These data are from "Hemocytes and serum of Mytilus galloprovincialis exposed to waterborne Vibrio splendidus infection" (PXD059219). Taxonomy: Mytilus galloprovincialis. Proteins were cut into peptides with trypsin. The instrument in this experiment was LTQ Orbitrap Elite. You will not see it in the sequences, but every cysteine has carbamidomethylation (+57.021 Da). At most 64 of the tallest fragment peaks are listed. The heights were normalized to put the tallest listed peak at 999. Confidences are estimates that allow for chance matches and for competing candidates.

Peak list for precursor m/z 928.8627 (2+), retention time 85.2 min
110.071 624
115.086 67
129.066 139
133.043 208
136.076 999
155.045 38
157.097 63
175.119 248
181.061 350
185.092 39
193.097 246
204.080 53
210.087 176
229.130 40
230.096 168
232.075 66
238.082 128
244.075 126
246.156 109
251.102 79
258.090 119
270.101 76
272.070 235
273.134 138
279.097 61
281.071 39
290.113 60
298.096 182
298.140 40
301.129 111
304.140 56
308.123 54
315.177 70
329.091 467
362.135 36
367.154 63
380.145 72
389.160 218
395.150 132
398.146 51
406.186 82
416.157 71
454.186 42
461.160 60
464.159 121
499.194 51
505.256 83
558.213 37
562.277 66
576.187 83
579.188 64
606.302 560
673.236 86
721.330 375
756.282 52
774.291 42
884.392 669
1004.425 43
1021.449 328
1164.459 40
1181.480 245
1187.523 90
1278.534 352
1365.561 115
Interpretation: [Gln->pyro-Glu]-QCGYSPCHYDTVCAR, 99%
Calculated mass: 1855.7076 Da
Precursor mass error: +1.7 ppm
Explained intensity: 81%
Source protein: NTR domain-containing protein (MGAL_10B092205A, A0A8B6BPL4)
Residues: 173-187
Neutral mass: 1855.711 Da
Ion assignments:
  175.119 y1+
  246.156 y2+
  406.186 y3+
  505.256 y4+
  606.302 y5+
  721.330 y6+
  884.392 y7+
  1021.449 y8+
  1181.480 y9+
  1278.534 y10+
  1365.561 y11+
  272.070 b2+
  329.091 b3+
  579.188 b5+
  229.130 y2-NH3+
  389.160 y3-NH3+
  1004.425 y8-NH3+
  1164.459 y9-NH3+
  244.075 a2+
  157.097 internal-SP-CO
  185.092 internal-SP
  204.080 internal-CA-CO
  230.096 internal-PC-CO
  232.075 internal-CA
  251.102 internal-YS
  258.090 internal-PC
  270.101 internal-CH-CO
  273.134 internal-HY-CO
  279.097 internal-YD
  290.113 internal-GYS-H2O
  298.096 internal-CH
  301.129 internal-HY
  308.123 internal-GYS
  362.135 internal-YDT-H2O
  380.145 internal-YDT
  395.150 internal-PCH
  416.157 internal-HYD
  461.160 internal-CHY
  558.213 internal-PCHY
  576.187 internal-CHYD
  673.236 internal-PCHYD
  774.291 internal-PCHYDT
  110.071 immonium H
  133.043 immonium C(cam)
  136.076 immonium Y